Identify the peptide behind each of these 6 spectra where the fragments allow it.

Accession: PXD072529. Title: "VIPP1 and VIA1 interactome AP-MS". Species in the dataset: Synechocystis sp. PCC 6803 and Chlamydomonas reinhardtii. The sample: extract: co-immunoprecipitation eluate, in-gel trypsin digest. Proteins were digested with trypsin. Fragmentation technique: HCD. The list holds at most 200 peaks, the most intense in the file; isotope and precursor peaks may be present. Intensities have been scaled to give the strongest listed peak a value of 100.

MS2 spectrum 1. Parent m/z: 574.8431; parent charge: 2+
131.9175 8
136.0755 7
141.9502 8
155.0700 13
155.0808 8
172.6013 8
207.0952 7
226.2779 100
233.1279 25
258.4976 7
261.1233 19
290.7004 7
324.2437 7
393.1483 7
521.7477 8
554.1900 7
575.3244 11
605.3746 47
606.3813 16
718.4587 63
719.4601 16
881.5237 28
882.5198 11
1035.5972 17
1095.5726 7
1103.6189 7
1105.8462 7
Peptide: LGPYLGLFLR
Probability: 90%
Modified residues: none; Precursor error: -3.2 ppm; Explained intensity: 43%; Bonds covered: 4 of 9; Order taken from the database: G2-P3, G6-R10
Fragment assignments: 136.0755: immonium Y, 605.3746: y5+, 606.3813: y5+ M+1, 718.4587: y6+, 719.4601: y6+ M+1, 881.5237: y7+, 882.5198: y7+ M+1, 1035.5972: y9+

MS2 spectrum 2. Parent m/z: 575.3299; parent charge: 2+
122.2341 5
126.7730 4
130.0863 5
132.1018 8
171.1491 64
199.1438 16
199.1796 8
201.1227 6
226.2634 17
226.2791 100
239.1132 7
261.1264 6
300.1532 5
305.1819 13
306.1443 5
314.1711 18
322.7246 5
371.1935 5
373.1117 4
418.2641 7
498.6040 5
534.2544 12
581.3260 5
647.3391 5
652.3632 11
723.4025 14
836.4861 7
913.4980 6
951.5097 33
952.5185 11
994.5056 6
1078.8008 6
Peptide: unknown

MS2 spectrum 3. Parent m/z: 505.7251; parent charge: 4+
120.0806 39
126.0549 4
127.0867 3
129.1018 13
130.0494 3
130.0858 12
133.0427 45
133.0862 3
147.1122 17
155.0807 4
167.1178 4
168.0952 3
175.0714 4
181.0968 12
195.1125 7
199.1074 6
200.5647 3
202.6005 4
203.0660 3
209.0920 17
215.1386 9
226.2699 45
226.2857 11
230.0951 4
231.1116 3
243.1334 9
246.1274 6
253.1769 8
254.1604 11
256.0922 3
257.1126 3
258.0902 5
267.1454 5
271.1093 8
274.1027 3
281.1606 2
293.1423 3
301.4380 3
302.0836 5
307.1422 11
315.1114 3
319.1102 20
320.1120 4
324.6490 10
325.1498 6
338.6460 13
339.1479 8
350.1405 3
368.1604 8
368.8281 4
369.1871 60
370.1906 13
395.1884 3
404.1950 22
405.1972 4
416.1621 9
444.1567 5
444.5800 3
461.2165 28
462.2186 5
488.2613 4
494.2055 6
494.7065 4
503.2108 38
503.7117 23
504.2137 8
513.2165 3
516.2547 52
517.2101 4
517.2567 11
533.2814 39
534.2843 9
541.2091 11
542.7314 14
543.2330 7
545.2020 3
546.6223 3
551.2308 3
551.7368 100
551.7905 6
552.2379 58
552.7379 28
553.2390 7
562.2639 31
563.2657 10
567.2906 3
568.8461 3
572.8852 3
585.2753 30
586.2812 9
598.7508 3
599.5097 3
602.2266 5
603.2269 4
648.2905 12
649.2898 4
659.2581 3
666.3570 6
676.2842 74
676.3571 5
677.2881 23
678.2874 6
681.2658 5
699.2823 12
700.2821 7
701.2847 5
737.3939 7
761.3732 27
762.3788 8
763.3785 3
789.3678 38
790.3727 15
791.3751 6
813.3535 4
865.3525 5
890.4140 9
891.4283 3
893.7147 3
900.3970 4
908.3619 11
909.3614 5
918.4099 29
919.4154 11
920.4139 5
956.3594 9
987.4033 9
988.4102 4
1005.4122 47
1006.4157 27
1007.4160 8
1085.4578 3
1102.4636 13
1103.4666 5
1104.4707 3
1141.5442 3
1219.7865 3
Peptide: unassigned

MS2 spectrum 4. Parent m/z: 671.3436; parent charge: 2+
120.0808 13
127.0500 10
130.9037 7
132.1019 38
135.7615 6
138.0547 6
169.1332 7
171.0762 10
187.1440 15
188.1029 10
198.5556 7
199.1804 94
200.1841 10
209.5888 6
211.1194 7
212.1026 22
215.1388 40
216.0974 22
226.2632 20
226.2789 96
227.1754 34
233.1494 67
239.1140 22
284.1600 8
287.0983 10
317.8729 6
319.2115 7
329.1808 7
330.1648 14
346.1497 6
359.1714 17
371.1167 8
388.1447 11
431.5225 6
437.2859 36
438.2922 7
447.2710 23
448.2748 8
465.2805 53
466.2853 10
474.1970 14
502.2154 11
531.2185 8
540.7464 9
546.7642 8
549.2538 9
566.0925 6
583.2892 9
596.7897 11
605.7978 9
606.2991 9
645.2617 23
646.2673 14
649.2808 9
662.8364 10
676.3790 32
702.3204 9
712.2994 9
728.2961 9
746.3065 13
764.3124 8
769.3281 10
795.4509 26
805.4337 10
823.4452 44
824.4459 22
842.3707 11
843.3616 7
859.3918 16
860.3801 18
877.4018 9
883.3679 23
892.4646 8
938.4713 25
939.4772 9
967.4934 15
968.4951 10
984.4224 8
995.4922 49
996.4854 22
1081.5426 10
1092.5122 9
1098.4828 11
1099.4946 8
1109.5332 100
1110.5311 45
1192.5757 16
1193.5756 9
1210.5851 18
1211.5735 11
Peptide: no reliable match

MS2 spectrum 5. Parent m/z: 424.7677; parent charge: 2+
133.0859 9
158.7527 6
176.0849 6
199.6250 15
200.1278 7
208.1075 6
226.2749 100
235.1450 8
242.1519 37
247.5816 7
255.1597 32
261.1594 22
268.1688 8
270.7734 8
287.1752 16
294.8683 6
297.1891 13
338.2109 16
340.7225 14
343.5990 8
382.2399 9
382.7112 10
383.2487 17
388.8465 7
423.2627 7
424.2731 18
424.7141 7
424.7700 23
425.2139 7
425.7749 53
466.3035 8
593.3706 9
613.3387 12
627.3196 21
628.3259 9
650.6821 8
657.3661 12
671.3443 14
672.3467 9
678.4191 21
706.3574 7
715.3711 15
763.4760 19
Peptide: no peptide assigned

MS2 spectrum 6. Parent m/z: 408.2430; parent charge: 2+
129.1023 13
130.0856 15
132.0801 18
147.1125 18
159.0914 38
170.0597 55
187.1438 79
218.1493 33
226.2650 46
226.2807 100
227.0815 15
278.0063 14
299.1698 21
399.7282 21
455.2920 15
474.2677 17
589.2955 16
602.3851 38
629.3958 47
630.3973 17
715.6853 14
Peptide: unassigned